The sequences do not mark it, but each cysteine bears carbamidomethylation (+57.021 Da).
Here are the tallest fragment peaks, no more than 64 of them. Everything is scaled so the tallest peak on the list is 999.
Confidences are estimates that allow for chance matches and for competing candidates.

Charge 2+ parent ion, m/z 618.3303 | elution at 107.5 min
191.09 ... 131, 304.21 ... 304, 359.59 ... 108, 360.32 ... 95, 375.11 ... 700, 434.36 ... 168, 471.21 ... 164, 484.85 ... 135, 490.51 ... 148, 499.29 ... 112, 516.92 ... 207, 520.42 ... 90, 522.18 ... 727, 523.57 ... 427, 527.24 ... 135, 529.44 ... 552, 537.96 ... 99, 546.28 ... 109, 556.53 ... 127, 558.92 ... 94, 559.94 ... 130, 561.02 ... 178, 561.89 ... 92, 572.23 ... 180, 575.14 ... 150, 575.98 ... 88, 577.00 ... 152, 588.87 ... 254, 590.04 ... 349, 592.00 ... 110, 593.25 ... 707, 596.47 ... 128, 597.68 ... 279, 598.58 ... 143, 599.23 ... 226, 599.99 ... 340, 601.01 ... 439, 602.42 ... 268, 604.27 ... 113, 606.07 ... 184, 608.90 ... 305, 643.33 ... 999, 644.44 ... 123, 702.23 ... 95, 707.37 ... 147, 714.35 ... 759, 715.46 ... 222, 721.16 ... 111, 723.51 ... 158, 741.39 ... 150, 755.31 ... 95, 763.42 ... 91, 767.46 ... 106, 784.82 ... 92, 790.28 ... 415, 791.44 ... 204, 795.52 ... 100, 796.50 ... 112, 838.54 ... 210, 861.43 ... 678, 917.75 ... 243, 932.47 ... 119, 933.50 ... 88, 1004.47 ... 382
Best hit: [+43.0058]-FLAFANPLSGR (0.90)
PTMs: carbamylation on the N-terminus
Elemental formula: C57H86N16O15
Calculated monoisotopic mass: 1234.6459 Da
Bond coverage: 7 of 10
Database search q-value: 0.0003
Protein: Myozenin-2 (Myoz2, Q9JJW5)
Residues: 219-229
Peak identities:
y5	529.44
y6	643.33
y7	714.35
y8	861.43
y9	932.47
y10++	523.57
b1	191.09
b2	304.21
b3	375.11
b4	522.18
b5	593.25
b6	707.37
b9	1004.47
y6 13C	644.44
y7 13C	715.46
y9 13C	933.50

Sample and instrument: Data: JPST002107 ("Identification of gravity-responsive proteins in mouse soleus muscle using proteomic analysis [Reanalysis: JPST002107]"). Species of origin: Mus musculus. Conditions of this sample: strain: C57BL/6J; material: soleus muscle; treatment: hypergravity. For digestion, trypsin was used. MS/MS acquired on LTQ Orbitrap Elite. Fragment masses are of low resolution, good to about 0.5 m/z.